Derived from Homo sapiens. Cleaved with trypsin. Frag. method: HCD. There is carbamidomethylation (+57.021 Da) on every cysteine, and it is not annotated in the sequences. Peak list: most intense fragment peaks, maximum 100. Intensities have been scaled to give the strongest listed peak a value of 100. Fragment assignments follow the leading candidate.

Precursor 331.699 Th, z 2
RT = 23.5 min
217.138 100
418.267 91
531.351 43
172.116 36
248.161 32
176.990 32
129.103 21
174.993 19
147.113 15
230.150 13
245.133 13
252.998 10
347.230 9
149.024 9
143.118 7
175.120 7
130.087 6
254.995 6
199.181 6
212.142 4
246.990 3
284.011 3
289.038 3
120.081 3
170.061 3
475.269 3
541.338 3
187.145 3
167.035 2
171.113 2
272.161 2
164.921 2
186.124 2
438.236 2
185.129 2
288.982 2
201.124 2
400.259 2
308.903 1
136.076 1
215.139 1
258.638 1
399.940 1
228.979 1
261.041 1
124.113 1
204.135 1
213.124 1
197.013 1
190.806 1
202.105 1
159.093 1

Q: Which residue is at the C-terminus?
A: Residue: lysine (K).

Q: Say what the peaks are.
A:
147.113	y1
248.161	y2
347.230	y3
418.267	y4
531.351	y5
245.133	b2
129.103	y1-H2O
130.087	y1-NH3
230.150	y2-H2O
400.259	y4-H2O
201.124	y4-NH3++
217.138	a2
143.118	int AV-CO
171.113	int AV
185.129	int IA
272.161	int AVT

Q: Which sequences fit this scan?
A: MIAVTK
Confidence: 0.99
Close rivals: none

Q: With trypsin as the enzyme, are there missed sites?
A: No, none.